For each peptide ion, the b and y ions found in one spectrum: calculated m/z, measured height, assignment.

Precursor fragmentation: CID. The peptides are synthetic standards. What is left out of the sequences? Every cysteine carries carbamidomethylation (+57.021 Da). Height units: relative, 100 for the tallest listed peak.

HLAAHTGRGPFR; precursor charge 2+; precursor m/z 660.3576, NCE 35
| 251.150 | 100 | <b2>,
| 322.187 | 28 | <y2>,
| 393.224 | 35 | <b4>,
| 395.720 | 7 | <y7^2>,
| 419.240 | 18 | <y3>,
| 422.730 | 4 | <b8^2>,
| 451.241 | 4 | <b9^2>,
| 464.249 | 12 | <y8^2>,
| 476.262 | 89 | <y4>,
| 499.768 | 22 | <y9^2>,
| 530.283 | 24 | <b5>,
| 535.286 | 91 | <y10^2>,
| 573.302 | 24 | <b11^2>,
| 591.828 | 63 | <y11^2>,
| 631.331 | 77 | <b6>,
| 632.363 | 23 | <y5>,
| 688.353 | 7 | <b7>,
| 689.384 | 17 | <y6>,
| 790.432 | 22 | <y7>,
| 844.454 | 54 | <b8>,
| 901.475 | 10 | <b9>,
| 927.491 | 21 | <y8>,
| 998.528 | 16 | <y9>,
| 1069.565 | 30 | <y10>,
| 1145.596 | 55 | <b11>,
| 1182.649 | 4 | <y11>

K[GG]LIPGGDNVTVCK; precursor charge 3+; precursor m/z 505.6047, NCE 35
| 147.113 | 4 | <y1>,
| 178.618 | 2 | <b2^2>,
| 254.133 | 1 | <y4^2>,
| 283.687 | 1 | <b4^2>,
| 303.668 | 5 | <y5^2>,
| 307.143 | 73 | <y2>,
| 340.708 | 3 | <b6^2>,
| 356.229 | 14 | <b2>,
| 360.689 | 12 | <y6^2>,
| 398.222 | 10 | <b7^2>,
| 406.212 | 38 | <y3>,
| 418.203 | 5 | <y7^2>,
| 446.713 | 10 | <y8^2>,
| 455.243 | 30 | <b8^2>,
| 469.313 | 100 | <b3>,
| 507.260 | 1 | <y4>,
| 523.750 | 45 | <y10^2>,
| 555.301 | 42 | <b10^2>,
| 566.366 | 2 | <b4>,
| 580.292 | 67 | <y11^2>,
| 604.835 | 16 | <b11^2>,
| 606.328 | 22 | <y5>,
| 623.388 | 5 | <b5>,
| 636.834 | 5 | <y12^2>,
| 680.409 | 4 | <b6>,
| 684.851 | 23 | <b12^2>,
| 720.371 | 9 | <y6>,
| 795.436 | 9 | <b7>,
| 892.419 | 1 | <y8>,
| 909.479 | 9 | <b8>

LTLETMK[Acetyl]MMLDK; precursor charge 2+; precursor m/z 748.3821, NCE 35
| 215.139 | 2 | <b2>,
| 262.140 | 21 | <y2>,
| 328.223 | 3 | <b3>,
| 375.224 | 32 | <y3>,
| 457.266 | 17 | <b4>,
| 469.729 | 1 | <y7^2>,
| 506.264 | 51 | <y4>,
| 520.253 | 4 | <y8^2>,
| 558.313 | 9 | <b5>,
| 584.774 | 2 | <y9^2>,
| 617.816 | 3 | <b10^2>,
| 637.305 | 55 | <y5>,
| 641.316 | 73 | <y10^2>,
| 689.354 | 14 | <b6>,
| 691.840 | 9 | <y11^2>,
| 807.410 | 53 | <y6>,
| 859.459 | 23 | <b7>,
| 938.451 | 52 | <y7>,
| 990.500 | 28 | <b8>,
| 1039.498 | 100 | <y8>,
| 1121.540 | 31 | <b9>,
| 1168.541 | 60 | <y9>,
| 1234.624 | 32 | <b10>,
| 1281.625 | 35 | <y10>,
| 1349.651 | 22 | <b11>,
| 1382.673 | 3 | <y11>

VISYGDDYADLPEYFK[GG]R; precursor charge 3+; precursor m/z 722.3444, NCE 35
| 213.160 | 1 | <b2>,
| 477.246 | 7 | <y6^2>,
| 533.788 | 3 | <y7^2>,
| 564.325 | 1 | <y3>,
| 727.389 | 1 | <y4>,
| 823.378 | 1 | <y12^2>,
| 851.889 | 12 | <y13^2>,
| 933.421 | 4 | <y14^2>,
| 953.484 | 5 | <y6>,
| 976.937 | 100 | <y15^2>,
| 1033.479 | 2 | <y16^2>,
| 1099.458 | 1 | <b10>

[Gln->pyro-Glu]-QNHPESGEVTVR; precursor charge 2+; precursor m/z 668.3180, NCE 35
| 226.082 | 1 | <b2>,
| 363.141 | 34 | <b3>,
| 375.235 | 4 | <y3>,
| 460.194 | 2 | <b4>,
| 474.303 | 12 | <y4>,
| 487.251 | 13 | <y9^2>,
| 555.781 | 7 | <y10^2>,
| 589.237 | 11 | <b5>,
| 603.346 | 4 | <y5>,
| 660.367 | 46 | <y6>,
| 676.269 | 2 | <b6>,
| 747.400 | 22 | <y7>,
| 862.333 | 11 | <b8>,
| 876.442 | 7 | <y8>,
| 961.401 | 5 | <b9>,
| 973.495 | 100 | <y9>,
| 1062.449 | 1 | <b10>,
| 1161.517 | 2 | <b11>

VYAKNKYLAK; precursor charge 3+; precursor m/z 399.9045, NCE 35
| 147.113 | 2 | <y1>,
| 218.150 | 2 | <y2>,
| 247.652 | 3 | <y4^2>,
| 263.139 | 12 | <b2>,
| 331.234 | 4 | <y3>,
| 352.708 | 1 | <b6^2>,
| 368.721 | 2 | <y6^2>,
| 432.769 | 4 | <y7^2>,
| 434.240 | 1 | <b7^2>,
| 468.287 | 100 | <y8^2>,
| 490.782 | 2 | <b8^2>,
| 494.297 | 5 | <y4>,
| 526.300 | 4 | <b9^2>,
| 549.819 | 63 | <y9^2>,
| 704.409 | 1 | <b6>,
| 736.435 | 3 | <y6>

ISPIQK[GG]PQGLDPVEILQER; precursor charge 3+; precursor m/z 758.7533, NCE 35
| 298.176 | 4 | <b3>,
| 304.162 | 4 | <y2>,
| 411.260 | 8 | <b4>,
| 432.220 | 17 | <y3>,
| 443.753 | 4 | <y7^2>,
| 492.280 | 79 | <y8^2>,
| 503.788 | 4 | <b8^2>,
| 532.298 | 8 | <b9^2>,
| 539.319 | 17 | <b5>,
| 545.304 | 29 | <y4>,
| 549.793 | 17 | <y9^2>,
| 588.840 | 12 | <b10^2>,
| 634.846 | 12 | <y11^2>,
| 646.354 | 42 | <b11^2>,
| 658.388 | 29 | <y5>,
| 694.880 | 12 | <b12^2>,
| 698.875 | 4 | <y12^2>,
| 744.414 | 17 | <b13^2>,
| 747.402 | 87 | <y13^2>,
| 781.457 | 29 | <b6>,
| 787.431 | 33 | <y6>,
| 808.936 | 8 | <b14^2>,
| 865.478 | 17 | <b15^2>,
| 868.471 | 54 | <y14^2>,
| 878.509 | 12 | <b7>,
| 886.499 | 8 | <y7>,
| 932.500 | 42 | <y15^2>,
| 983.552 | 87 | <y8>,
| 986.049 | 4 | <b17^2>,
| 989.042 | 12 | <y16^2>,
| 1006.568 | 8 | <b8>,
| 1037.568 | 100 | <y17^2>,
| 1063.589 | 4 | <b9>,
| 1081.084 | 17 | <y18^2>,
| 1098.579 | 29 | <y9>,
| 1176.674 | 8 | <b10>,
| 1291.700 | 12 | <b11>

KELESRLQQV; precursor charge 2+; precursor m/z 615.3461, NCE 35
| 246.145 | 11 | <y2>,
| 258.145 | 11 | <b2>,
| 371.229 | 9 | <b3>,
| 372.206 | 3 | <b6^2>,
| 374.203 | 5 | <y3>,
| 428.748 | 2 | <b7^2>,
| 486.777 | 2 | <y8^2>,
| 487.287 | 5 | <y4>,
| 492.777 | 9 | <b8^2>,
| 500.271 | 16 | <b4>,
| 551.299 | 5 | <y9^2>,
| 556.807 | 100 | <b9^2>,
| 587.304 | 13 | <b5>,
| 643.389 | 7 | <y5>,
| 730.421 | 64 | <y6>,
| 743.405 | 12 | <b6>,
| 856.489 | 18 | <b7>,
| 859.463 | 34 | <y7>,
| 972.547 | 91 | <y8>,
| 984.547 | 46 | <b8>,
| 1101.590 | 78 | <y9>,
| 1112.606 | 4 | <b9>

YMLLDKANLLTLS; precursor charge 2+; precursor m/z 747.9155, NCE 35
| 219.134 | 6 | <y2>,
| 295.111 | 9 | <b2>,
| 320.182 | 11 | <y3>,
| 382.704 | 3 | <b6^2>,
| 408.195 | 9 | <b3>,
| 418.223 | 2 | <b7^2>,
| 433.266 | 12 | <y4>,
| 521.279 | 9 | <b4>,
| 531.786 | 6 | <b9^2>,
| 544.322 | 3 | <y10^2>,
| 546.350 | 14 | <y5>,
| 588.328 | 14 | <b10^2>,
| 600.864 | 6 | <y11^2>,
| 636.306 | 12 | <b5>,
| 638.852 | 85 | <b11^2>,
| 660.393 | 17 | <y6>,
| 666.384 | 5 | <y12^2>,
| 695.394 | 100 | <b12^2>,
| 731.430 | 12 | <y7>,
| 764.401 | 14 | <b6>,
| 835.438 | 8 | <b7>,
| 859.525 | 5 | <y8>,
| 949.481 | 14 | <b8>,
| 974.552 | 12 | <y9>,
| 1062.565 | 33 | <b9>,
| 1087.636 | 9 | <y10>,
| 1175.649 | 41 | <b10>,
| 1200.720 | 9 | <y11>,
| 1276.697 | 23 | <b11>

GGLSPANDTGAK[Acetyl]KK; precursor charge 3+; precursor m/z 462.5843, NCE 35
| 228.134 | 6 | <b3>,
| 287.190 | 3 | <y5^2>,
| 315.166 | 17 | <b4>,
| 337.713 | 9 | <y6^2>,
| 445.313 | 3 | <y3>,
| 487.767 | 1 | <y9^2>,
| 536.293 | 100 | <y10^2>,
| 579.809 | 90 | <y11^2>,
| 636.351 | 6 | <y12^2>

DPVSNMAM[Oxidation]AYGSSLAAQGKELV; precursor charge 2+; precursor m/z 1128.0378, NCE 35
| 399.187 | 2 | <b4>,
| 488.308 | 5 | <y4>,
| 513.230 | 3 | <b5>,
| 545.329 | 20 | <y5>,
| 551.809 | 2 | <y11^2>,
| 644.271 | 13 | <b6>,
| 673.388 | 11 | <y6>,
| 697.370 | 2 | <y14^2>,
| 715.308 | 9 | <b7>,
| 744.425 | 34 | <y7>,
| 770.887 | 2 | <y15^2>,
| 806.406 | 2 | <y16^2>,
| 815.462 | 25 | <y8>,
| 862.343 | 11 | <b8>,
| 871.926 | 2 | <y17^2>,
| 928.546 | 14 | <y9>,
| 933.380 | 25 | <b9>,
| 948.435 | 4 | <b19^2>,
| 972.464 | 21 | <y19^2>,
| 1012.956 | 34 | <b20^2>,
| 1015.578 | 21 | <y10>,
| 1021.998 | 11 | <y20^2>,
| 1069.498 | 100 | <b21^2>,
| 1070.524 | 67 | <y21^2>,
| 1096.444 | 78 | <b10>,
| 1102.610 | 14 | <y11>,
| 1153.465 | 6 | <b11>,
| 1159.632 | 46 | <y12>,
| 1240.497 | 8 | <b12>,
| 1322.695 | 26 | <y13>,
| 1327.529 | 5 | <b13>,
| 1393.732 | 22 | <y14>,
| 1440.613 | 10 | <b14>,
| 1511.651 | 22 | <b15>,
| 1540.768 | 13 | <y15>,
| 1582.688 | 14 | <b16>,
| 1611.805 | 15 | <y16>,
| 1710.746 | 15 | <b17>,
| 1742.845 | 6 | <y17>,
| 1767.768 | 2 | <b18>,
| 1856.888 | 4 | <y18>,
| 1895.863 | 2 | <b19>,
| 1943.920 | 4 | <y19>